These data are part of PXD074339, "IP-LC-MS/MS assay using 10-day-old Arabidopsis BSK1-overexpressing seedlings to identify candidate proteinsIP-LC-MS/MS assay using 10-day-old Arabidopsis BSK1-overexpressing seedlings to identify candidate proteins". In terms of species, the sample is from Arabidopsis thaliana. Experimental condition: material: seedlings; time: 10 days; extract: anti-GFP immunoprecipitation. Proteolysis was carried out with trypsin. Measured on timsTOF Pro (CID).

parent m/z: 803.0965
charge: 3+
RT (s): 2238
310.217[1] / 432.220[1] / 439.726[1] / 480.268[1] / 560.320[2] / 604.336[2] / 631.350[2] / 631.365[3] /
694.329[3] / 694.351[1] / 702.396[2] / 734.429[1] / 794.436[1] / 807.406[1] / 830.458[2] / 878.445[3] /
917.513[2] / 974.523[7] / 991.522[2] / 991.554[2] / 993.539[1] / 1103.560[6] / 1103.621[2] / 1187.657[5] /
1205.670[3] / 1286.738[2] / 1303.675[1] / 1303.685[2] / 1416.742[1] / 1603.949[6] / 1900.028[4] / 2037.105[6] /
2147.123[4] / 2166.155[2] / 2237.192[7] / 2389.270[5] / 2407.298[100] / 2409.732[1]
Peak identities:
- 432.220: y3
- 560.320: y4
- 631.350: y5
- 702.396: y6
- 830.458: y7
- 974.523: y9
- 1103.560: y10
- 1303.675: y12
- 1416.742: y13
- 1900.028: y18
- 2037.105: y19
- 2166.155: y20
- 2237.192: y21
- 694.329: b7
- 807.406: b8
- 878.445: b9
- 439.726: b9^2+
- 991.522: b10
- 1205.670: b12
- 1187.657: b12-H2O
- 1286.738: b13-H2O
Interpretation: AVAEHGELALITVEGSQAAKQER
Chance of being right: 0.99
Next best: none
Intensity explained: 32%; Bonds covered: 17 of 22; Neutral mass: 2406.268 Da; Order not shown by the fragments: A1-V2, G6-E7, G15-S16, Q21-R23